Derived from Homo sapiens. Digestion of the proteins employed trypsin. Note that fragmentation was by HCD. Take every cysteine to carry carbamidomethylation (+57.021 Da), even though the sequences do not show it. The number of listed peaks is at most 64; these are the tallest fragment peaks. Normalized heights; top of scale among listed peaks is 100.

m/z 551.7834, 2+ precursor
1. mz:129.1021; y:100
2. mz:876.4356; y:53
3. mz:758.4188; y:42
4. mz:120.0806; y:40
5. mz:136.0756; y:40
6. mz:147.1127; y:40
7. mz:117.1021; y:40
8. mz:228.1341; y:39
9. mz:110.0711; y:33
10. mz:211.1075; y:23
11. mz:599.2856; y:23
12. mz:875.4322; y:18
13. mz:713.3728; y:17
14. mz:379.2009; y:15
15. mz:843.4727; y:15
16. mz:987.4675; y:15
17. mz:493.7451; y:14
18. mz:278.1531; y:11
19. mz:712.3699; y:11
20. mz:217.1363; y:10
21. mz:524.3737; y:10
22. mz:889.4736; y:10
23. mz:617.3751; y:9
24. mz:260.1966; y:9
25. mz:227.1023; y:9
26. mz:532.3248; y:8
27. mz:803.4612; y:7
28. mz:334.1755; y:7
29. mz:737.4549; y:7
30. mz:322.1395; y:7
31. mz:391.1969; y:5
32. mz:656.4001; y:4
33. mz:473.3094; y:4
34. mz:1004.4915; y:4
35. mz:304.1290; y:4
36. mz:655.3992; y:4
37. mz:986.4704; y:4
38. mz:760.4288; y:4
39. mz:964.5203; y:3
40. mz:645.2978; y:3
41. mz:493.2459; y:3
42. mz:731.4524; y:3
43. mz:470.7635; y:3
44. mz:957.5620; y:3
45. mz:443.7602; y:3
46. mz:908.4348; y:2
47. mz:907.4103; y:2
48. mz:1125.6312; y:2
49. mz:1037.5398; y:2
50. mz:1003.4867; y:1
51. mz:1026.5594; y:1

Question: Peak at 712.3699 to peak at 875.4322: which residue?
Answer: The gap amounts to 163.0623; the matching residue is tyrosine (Y) at residue mass 163.0633.

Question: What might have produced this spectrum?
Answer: VQYLGYTMK (confidence 0.99)

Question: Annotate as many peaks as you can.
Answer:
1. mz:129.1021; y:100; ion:y1-H2O
2. mz:876.4356; y:53; ion:?
3. mz:758.4188; y:42; ion:?
4. mz:120.0806; y:40; ion:?
5. mz:136.0756; y:40; ion:imm Y
6. mz:147.1127; y:40; ion:y1
7. mz:117.1021; y:40; ion:?
8. mz:228.1341; y:39; ion:b2
9. mz:110.0711; y:33; ion:?
10. mz:211.1075; y:23; ion:b2-NH3
11. mz:599.2856; y:23; ion:y5
12. mz:875.4322; y:18; ion:y7
13. mz:713.3728; y:17; ion:?
14. mz:379.2009; y:15; ion:y3
15. mz:843.4727; y:15; ion:?
16. mz:987.4675; y:15; ion:?
17. mz:493.7451; y:14; ion:?
18. mz:278.1531; y:11; ion:y2
19. mz:712.3699; y:11; ion:y6
20. mz:217.1363; y:10; ion:?
21. mz:524.3737; y:10; ion:?
22. mz:889.4736; y:10; ion:?
23. mz:617.3751; y:9; ion:?
24. mz:260.1966; y:9; ion:?
25. mz:227.1023; y:9; ion:?
26. mz:532.3248; y:8; ion:?
27. mz:803.4612; y:7; ion:?
28. mz:334.1755; y:7; ion:internal YLG
29. mz:737.4549; y:7; ion:?
30. mz:322.1395; y:7; ion:internal GYT
31. mz:391.1969; y:5; ion:b3
32. mz:656.4001; y:4; ion:?
33. mz:473.3094; y:4; ion:?
34. mz:1004.4915; y:4; ion:?
35. mz:304.1290; y:4; ion:internal GYT-H2O
36. mz:655.3992; y:4; ion:?
37. mz:986.4704; y:4; ion:y8-NH3
38. mz:760.4288; y:4; ion:?
39. mz:964.5203; y:3; ion:?
40. mz:645.2978; y:3; ion:?
41. mz:493.2459; y:3; ion:y8-H2O++
42. mz:731.4524; y:3; ion:?
43. mz:470.7635; y:3; ion:?
44. mz:957.5620; y:3; ion:?
45. mz:443.7602; y:3; ion:?
46. mz:908.4348; y:2; ion:?
47. mz:907.4103; y:2; ion:?
48. mz:1125.6312; y:2; ion:?
49. mz:1037.5398; y:2; ion:?
50. mz:1003.4867; y:1; ion:y8
51. mz:1026.5594; y:1; ion:?